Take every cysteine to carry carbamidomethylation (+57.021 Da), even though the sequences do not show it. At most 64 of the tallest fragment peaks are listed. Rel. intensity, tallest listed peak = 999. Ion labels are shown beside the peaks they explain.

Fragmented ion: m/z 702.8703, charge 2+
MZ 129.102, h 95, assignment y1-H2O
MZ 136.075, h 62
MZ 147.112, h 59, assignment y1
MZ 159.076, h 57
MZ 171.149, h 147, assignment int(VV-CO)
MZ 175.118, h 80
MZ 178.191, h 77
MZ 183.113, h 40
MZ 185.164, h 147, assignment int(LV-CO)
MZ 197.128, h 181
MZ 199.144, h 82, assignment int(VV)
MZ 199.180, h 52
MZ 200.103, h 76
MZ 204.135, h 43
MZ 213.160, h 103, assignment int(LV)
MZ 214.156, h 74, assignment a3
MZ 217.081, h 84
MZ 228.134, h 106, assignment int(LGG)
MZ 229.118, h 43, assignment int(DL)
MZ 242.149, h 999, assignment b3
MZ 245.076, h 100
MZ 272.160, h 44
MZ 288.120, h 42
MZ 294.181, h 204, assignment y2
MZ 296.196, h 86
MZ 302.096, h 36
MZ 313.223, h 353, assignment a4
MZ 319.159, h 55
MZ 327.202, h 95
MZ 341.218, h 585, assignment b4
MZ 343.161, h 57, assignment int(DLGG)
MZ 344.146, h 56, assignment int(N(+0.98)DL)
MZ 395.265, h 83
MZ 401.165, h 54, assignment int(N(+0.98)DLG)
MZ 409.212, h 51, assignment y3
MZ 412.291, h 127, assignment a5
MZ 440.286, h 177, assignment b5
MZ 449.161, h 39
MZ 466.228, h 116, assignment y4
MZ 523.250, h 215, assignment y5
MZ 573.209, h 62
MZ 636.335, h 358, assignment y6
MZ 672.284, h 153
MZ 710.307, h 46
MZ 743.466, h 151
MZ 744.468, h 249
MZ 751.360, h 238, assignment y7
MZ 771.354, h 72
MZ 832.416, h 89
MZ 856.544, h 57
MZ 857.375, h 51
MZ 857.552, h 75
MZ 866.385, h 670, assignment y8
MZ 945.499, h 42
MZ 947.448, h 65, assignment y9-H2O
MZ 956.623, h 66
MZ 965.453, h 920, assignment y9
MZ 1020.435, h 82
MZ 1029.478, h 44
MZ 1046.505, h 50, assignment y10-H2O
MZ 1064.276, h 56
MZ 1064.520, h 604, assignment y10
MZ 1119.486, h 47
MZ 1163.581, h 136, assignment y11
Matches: {"GALVVVN(+0.98)DLGGDFK": "99%"}
Mods: deamidation on N7
Calculated mass: 1403.7296 Da
Backbone bonds with an ion: 11 of 13
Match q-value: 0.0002
Protein: Peroxisomal multifunctional enzyme type 2 (HSD17B4, P51659)
Residues: 33-46
Precursor neutral mass: 1403.726 Da

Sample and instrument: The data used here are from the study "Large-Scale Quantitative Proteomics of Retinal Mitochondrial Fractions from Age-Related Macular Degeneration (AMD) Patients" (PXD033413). The analysed material came from Homo sapiens. Protein cleavage by trypsin. Note that the instrument was Orbitrap Fusion Lumos.